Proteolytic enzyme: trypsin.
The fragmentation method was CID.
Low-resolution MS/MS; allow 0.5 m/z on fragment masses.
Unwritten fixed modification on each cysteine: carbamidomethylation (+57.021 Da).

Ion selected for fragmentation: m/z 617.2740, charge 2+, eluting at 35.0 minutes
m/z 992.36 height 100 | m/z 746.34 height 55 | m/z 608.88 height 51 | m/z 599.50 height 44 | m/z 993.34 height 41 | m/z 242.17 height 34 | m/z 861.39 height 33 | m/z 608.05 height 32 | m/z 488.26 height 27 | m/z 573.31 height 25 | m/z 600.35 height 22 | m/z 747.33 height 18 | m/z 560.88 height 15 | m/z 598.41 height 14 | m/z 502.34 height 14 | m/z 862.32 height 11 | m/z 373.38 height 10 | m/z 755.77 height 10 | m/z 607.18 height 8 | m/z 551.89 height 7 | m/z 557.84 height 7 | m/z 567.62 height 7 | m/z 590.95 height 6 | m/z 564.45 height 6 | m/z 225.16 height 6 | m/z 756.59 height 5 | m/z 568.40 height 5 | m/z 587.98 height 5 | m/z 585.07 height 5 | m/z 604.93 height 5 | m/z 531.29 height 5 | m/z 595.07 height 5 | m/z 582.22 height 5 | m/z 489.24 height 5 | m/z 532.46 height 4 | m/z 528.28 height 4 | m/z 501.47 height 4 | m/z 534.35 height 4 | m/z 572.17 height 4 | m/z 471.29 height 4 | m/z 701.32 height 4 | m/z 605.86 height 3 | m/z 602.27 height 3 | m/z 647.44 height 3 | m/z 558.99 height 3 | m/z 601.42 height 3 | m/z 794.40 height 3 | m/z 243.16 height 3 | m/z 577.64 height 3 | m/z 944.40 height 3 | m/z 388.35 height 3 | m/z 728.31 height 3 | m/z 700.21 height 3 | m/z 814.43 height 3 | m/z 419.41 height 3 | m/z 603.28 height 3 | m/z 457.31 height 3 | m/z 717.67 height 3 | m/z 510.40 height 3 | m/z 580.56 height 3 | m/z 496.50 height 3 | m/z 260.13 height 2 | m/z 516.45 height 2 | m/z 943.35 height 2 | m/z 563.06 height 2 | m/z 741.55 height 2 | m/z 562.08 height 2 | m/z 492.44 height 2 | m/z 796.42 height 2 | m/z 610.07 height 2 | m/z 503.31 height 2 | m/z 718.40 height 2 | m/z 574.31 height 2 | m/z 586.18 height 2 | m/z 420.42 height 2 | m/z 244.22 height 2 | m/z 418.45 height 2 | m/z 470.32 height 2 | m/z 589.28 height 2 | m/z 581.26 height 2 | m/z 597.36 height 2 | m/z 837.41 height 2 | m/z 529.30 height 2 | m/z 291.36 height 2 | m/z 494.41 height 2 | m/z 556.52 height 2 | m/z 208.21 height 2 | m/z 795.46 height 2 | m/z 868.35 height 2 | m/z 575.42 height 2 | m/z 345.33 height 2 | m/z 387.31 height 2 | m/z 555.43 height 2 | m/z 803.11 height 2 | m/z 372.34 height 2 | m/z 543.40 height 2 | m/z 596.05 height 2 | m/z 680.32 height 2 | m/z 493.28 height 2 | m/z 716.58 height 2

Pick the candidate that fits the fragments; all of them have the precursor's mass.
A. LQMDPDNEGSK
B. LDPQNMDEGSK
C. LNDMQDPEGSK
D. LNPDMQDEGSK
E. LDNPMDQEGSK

Best fit: A
Number of matched b and y ions: 15 for A, 7 for B, 8 for C, 7 for D and 7 for E.

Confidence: firm, 99%
Peaks accounted for: {"225.16": "b2-NH3+", "242.17": "b2+", "470.32": "b4-H2O+", "471.29": "b4-NH3+", "488.26": "b4+", "489.24": "b4+ M+1", "534.35": "y5+", "560.88": "y10++", "608.05": "p-H2O++", "728.31": "y7-H2O+", "746.34": "y7+", "747.33": "y7+ M+1", "796.42": "b7-H2O+", "814.43": "b7+", "861.39": "y8+", "862.32": "y8+ M+1", "943.35": "b8+", "992.36": "y9+", "993.34": "y9+ M+1"}